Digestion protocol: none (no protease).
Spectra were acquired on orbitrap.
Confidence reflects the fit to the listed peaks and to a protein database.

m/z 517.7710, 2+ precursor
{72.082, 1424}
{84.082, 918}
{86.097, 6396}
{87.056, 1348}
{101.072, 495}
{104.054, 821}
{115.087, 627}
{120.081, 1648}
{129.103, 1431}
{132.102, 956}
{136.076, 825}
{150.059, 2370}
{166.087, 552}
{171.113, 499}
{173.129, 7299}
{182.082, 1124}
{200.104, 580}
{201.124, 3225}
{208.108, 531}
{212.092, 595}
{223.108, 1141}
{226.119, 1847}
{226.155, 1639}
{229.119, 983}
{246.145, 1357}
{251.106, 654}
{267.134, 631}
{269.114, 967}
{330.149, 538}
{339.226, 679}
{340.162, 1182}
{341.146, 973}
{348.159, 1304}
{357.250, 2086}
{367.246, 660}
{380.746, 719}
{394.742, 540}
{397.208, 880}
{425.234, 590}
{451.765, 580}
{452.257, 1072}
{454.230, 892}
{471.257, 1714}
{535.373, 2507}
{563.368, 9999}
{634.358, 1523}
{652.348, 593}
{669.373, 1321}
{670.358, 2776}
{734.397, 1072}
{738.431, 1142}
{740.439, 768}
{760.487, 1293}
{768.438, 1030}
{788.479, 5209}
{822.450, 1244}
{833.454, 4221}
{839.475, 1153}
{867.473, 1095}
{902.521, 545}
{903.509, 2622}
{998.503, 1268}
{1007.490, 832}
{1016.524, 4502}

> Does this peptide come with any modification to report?
No modification to report.

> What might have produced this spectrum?
QPVKSFPTM
How sure: 0.98

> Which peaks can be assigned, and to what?
72.082 imm. V, 84.082 imm. K-NH3, 101.072 a1+, 104.054 imm. M, 120.081 imm. F, 150.059 y1+, 208.108 b2-H2O+, 226.119 b2+, 251.106 y2+, 330.149 y3-H2O+, 348.159 y3+, 669.373 b6-H2O+, 670.358 b6-NH3+, 867.473 b8-H2O+

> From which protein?
Protein virilizer homolog (VIRMA, Q69YN4), residues 648 to 656.

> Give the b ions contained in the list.
b2.

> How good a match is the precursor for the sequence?
Theoretical m/z 517.7706; mass error +0.8 ppm.